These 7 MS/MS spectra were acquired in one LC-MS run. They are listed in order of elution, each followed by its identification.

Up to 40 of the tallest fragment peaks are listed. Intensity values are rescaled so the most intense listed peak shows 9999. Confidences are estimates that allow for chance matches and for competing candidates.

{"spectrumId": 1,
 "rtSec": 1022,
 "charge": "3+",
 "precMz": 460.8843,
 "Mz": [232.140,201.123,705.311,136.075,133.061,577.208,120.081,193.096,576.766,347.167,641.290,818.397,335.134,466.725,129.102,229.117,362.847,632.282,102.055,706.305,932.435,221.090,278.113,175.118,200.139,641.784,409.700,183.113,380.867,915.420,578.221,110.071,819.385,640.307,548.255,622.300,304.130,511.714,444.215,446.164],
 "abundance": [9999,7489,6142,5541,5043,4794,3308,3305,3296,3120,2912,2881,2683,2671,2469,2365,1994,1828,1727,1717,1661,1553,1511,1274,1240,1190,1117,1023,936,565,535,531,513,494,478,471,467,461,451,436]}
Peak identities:
175.118	y1
232.140	y2
347.167	y3
705.311	y6
818.397	y7
409.700	y7²⁺
932.435	y8
466.725	y8²⁺
548.255	y9²⁺
576.766	y10²⁺
641.290	y11²⁺
229.117	b2
915.420	y8-NH3
632.282	y11-H2O²⁺
201.123	a2
193.096	internal GY-CO
221.090	internal GY
278.113	internal YN
335.134	internal GYN
102.055	E immonium
136.075	Y immonium
What it could be: {"VEGYNLKDDDGR": "99%"}
Calculated monoisotopic mass: 1379.6317 Da
Observed mass: 1379.631 Da

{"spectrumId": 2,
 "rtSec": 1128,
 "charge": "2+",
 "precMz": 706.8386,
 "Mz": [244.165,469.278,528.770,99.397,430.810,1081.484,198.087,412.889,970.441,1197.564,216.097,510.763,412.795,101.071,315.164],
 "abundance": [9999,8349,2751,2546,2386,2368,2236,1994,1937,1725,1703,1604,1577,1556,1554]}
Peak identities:
244.165	y2
469.278	y4
970.441	y8
1197.564	y10
216.097	b2
315.164	b3
1081.484	y9-NH3
198.087	b2-H2O
101.071	a1
What it could be: {"QSVQEDEQPQPK": "90%"}
Calculated monoisotopic mass: 1411.6579 Da
Protein: MGC86492 protein (XB5768883.L, Q66IN5)
Observed mass: 1411.663 Da

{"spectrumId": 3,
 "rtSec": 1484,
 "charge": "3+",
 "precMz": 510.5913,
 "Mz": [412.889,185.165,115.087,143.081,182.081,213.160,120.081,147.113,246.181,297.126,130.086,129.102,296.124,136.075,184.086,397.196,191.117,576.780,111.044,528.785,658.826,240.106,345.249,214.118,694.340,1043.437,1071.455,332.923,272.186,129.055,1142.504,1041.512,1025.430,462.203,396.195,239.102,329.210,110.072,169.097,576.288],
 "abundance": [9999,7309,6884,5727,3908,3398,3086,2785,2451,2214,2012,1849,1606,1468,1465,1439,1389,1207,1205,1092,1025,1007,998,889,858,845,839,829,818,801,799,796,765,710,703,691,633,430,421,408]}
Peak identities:
147.113	y1
246.181	y2
345.249	y3
1041.512	y9
658.826	y11²⁺
694.340	y12²⁺
143.081	b2
214.118	b3
129.102	y1-H2O
130.086	y1-NH3
576.288	y10-H2O²⁺
576.780	y10-NH3²⁺
115.087	a2
110.072	H immonium
120.081	F immonium
What it could be: {"AAAFQDHDETVVVK": "90%"}
Calculated monoisotopic mass: 1528.7522 Da
Observed mass: 1528.752 Da

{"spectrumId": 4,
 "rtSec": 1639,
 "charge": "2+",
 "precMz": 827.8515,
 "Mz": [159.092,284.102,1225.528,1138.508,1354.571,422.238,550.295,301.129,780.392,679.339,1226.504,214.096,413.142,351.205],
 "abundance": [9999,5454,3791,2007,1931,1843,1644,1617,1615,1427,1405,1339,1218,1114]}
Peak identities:
351.205	y3
422.238	y4
550.295	y5
679.339	y6
780.392	y7
1138.508	y10
1225.528	y11
1354.571	y12
301.129	b2
284.102	b2-NH3
413.142	b3-NH3
159.092	W immonium
What it could be: {"WNESDQDTEQAGFK": "99%"}
Calculated monoisotopic mass: 1653.6907 Da
Observed mass: 1653.688 Da

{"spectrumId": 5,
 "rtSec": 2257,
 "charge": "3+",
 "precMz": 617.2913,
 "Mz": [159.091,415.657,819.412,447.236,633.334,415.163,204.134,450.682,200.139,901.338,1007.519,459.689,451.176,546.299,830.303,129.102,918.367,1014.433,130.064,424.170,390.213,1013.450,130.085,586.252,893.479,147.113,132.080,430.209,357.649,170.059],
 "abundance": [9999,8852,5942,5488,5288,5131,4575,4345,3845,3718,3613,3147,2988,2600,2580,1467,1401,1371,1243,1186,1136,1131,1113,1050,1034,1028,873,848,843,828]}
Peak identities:
147.113	y1
204.134	y2
390.213	y3
447.236	y4
546.299	y5
633.334	y6
819.412	y7
424.170	b7²⁺
918.367	b8
459.689	b8²⁺
129.102	y1-H2O
130.085	y1-NH3
430.209	y4-NH3
357.649	b6-H2O²⁺
830.303	b7-NH3
415.163	b7-H2O²⁺
415.657	b7-NH3²⁺
901.338	b8-NH3
450.682	b8-H2O²⁺
451.176	b8-NH3²⁺
1013.450	b9-H2O
1014.433	b9-NH3
159.091	W immonium
What it could be: {"QEHAHEDAIWSVGWGK": "99%"}
Calculated monoisotopic mass: 1848.8543 Da
Observed mass: 1848.852 Da

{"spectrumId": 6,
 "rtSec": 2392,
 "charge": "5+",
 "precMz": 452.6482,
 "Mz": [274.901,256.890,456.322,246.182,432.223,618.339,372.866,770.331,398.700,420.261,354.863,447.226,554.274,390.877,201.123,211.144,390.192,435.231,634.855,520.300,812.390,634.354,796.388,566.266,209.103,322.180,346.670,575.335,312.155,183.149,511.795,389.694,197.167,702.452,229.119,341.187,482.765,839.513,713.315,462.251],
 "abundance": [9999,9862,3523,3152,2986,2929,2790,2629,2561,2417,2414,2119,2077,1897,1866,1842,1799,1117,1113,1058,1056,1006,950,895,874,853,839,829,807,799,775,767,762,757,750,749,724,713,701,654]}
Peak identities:
246.182	y2
456.322	y4
702.452	y6
839.513	y7
420.261	y7²⁺
520.300	y9²⁺
634.354	y11²⁺
796.388	b7
398.700	b7²⁺
447.226	b8²⁺
554.274	b10²⁺
346.670	b6-NH3²⁺
389.694	b7-H2O²⁺
390.192	b7-NH3²⁺
312.155	internal PVD
634.855	y11²⁺ isotope
What it could be: {"KISNEHSPVDLEAHFVPLVK": "90%"}
Calculated monoisotopic mass: 2258.2059 Da
Observed mass: 2258.205 Da

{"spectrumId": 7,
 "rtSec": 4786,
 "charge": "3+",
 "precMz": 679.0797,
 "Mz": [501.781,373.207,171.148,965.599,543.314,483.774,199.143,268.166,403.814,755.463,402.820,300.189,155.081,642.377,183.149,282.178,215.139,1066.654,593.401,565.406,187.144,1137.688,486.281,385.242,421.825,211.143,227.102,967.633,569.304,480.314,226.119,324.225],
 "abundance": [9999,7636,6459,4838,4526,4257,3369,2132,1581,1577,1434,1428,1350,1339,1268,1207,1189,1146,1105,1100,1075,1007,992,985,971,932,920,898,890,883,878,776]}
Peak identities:
373.207	y3
543.314	y5
642.377	y6
755.463	y7
965.599	y9
1066.654	y10
1137.688	y11
199.143	b2
300.189	b3
282.178	b3-H2O
171.148	a2
155.081	internal PG
183.149	internal PL-CO
187.144	internal TI-CO
211.143	internal PL
215.139	internal TI
226.119	internal APG
227.102	internal PE
268.166	internal PGL
324.225	internal PLL
385.242	internal VTIA
480.314	internal PLLVG
593.401	internal PLLVGL
What it could be: {"VVTIAPGLFATPLLVGLPEK": "90%"}
Calculated monoisotopic mass: 2034.2129 Da
Observed mass: 2034.217 Da

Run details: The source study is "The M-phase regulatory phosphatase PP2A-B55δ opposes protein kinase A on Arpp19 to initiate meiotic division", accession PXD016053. The origin of the sample is Xenopus laevis. Proteins trypsin-digested overnight, desalted on ZipTip C18; nanoLC (50 cm PepMap C18, 98 min gradient) on Q Exactive Plus, full scan 70,000 resolution, HCD Top20 data-dependent MS/MS. The protease used was trypsin. The spectra were recorded on Q Exactive Plus.